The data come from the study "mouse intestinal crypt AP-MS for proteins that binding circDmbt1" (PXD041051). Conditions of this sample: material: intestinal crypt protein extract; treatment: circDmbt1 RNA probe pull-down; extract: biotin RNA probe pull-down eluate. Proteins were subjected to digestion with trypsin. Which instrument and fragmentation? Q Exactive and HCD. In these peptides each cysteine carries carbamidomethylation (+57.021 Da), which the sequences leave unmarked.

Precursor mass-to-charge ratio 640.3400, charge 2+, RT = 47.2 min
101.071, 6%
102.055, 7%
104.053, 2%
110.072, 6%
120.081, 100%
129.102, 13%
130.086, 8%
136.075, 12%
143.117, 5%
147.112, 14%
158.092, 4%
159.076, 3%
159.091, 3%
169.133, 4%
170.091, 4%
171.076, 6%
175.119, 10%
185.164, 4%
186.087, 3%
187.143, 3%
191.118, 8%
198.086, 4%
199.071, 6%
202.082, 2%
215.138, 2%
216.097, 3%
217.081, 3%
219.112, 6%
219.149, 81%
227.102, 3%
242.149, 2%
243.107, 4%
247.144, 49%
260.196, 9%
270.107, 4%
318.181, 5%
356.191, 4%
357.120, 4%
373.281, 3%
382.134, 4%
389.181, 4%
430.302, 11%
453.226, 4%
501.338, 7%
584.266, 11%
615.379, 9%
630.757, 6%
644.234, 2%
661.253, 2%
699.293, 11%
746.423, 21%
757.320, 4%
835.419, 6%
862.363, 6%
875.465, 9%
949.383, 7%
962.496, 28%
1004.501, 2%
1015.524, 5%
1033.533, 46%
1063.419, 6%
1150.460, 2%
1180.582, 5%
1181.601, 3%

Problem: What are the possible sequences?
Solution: VFASEMNAGIIK
Assignment confidence: confident

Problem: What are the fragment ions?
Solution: 147.112 is y1, 260.196 is y2, 373.281 is y3, 430.302 is y4, 501.338 is y5, 615.379 is y6, 746.423 is y7, 875.465 is y8, 962.496 is y9, 1033.533 is y10, 247.144 is b2, 318.181 is b3, 129.102 is y1-H2O, 130.086 is y1-NH3, 1015.524 is y10-H2O, 219.149 is a2, 158.092 is NA-CO internal, 159.076 is AS internal, 186.087 is NA internal, 191.118 is FA-CO internal, 199.071 is SE-H2O internal, 217.081 is SE internal, 219.112 is FA internal, 242.149 is AGI internal, 243.107 is NAG internal, 356.191 is NAGI internal, 102.055 is Imm-E, 104.053 is Imm-M, 120.081 is Imm-F
Likely also present: QSNSYDMFMR [z=2] - 175.119 is y1, 216.097 is b2, 453.226 is y3, 584.266 is y4, 699.293 is y5, 862.363 is y6, 949.383 is y7, 1150.460 is y9